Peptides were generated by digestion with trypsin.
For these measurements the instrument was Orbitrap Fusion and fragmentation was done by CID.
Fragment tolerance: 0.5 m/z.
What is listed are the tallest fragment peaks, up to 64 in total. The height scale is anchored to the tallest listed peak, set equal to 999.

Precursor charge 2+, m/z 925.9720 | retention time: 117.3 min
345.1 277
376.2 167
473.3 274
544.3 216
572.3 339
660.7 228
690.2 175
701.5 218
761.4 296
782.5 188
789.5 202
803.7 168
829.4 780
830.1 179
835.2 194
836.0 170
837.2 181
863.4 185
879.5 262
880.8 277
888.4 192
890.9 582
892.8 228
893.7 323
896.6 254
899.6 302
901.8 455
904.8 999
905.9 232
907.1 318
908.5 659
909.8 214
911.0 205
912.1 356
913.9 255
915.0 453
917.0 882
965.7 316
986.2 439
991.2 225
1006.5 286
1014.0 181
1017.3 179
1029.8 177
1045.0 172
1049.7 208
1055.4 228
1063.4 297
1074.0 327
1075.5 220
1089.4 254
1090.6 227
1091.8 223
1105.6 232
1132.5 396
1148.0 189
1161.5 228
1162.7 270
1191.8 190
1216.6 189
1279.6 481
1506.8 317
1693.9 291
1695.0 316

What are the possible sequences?
- [TMT6plex]-DQVFGSNLANLC[Carbamidomethyl]QR (almost certain, 99%)

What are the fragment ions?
{"917.0": "parent-H2O^2", "1279.6": "y11", "1132.5": "y10", "572.3": "b3", "1506.8": "y13", "761.4": "y6", "345.1": "b1", "473.3": "b2", "1161.5": "b9", "1075.5": "y9", "701.5": "b4-H2O", "544.3": "a3", "863.4": "b6", "690.2": "y12^2 or y5"}

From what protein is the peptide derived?
Rho GTPase-activating protein 12 (ARHGAP12, Q8IWW6), residues 651 to 664.